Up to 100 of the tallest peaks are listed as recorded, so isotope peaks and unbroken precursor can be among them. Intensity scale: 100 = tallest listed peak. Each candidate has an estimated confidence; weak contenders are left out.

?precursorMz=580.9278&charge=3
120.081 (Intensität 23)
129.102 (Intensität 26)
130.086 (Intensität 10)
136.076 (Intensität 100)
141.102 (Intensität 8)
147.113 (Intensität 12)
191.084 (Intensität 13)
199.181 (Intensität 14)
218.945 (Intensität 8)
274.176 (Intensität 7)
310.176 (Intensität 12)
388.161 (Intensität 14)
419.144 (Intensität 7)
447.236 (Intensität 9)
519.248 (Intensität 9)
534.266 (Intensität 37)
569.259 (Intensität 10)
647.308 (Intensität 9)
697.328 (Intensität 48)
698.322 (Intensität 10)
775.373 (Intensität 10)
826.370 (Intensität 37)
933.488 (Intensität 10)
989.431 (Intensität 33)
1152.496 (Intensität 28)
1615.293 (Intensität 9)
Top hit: MSQK(gg)YYEYSHYK
Probability correct: 0.99
Modifications: a diglycine remnant of ubiquitin on K4
Chemical formula: C79H109N19O24S
Calculated mass: 1739.7614 Da
Matched intensity: 74%
Bond coverage: 8 of 11
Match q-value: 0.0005
Source protein: Protein unc-93 homolog B1 (Unc93b1, Q8VCW4)
Neutral mass: 1739.762 Da
Order not shown by the fragments: M1-K4
Identified fragments: 129.102 = y1-H2O; 130.086 = y1-NH3; 136.076 = immonium Y; 147.113 = y1; 191.084 = a2; 310.176 = y2; 388.161 = YSH internal; 447.236 = y3; 534.266 = y4; 697.328 = y5; 826.370 = y6; 989.431 = y7; 1152.496 = y8

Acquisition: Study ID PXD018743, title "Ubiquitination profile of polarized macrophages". The sample material stems from Mus musculus. Conditions of this sample: material: macrophages; treatment: vehicle (PBS); extract: K-ε-GG ubiquitin remnant peptide enrichment. Protease: trypsin. Spectra from Q Exactive, fragmentation method HCD.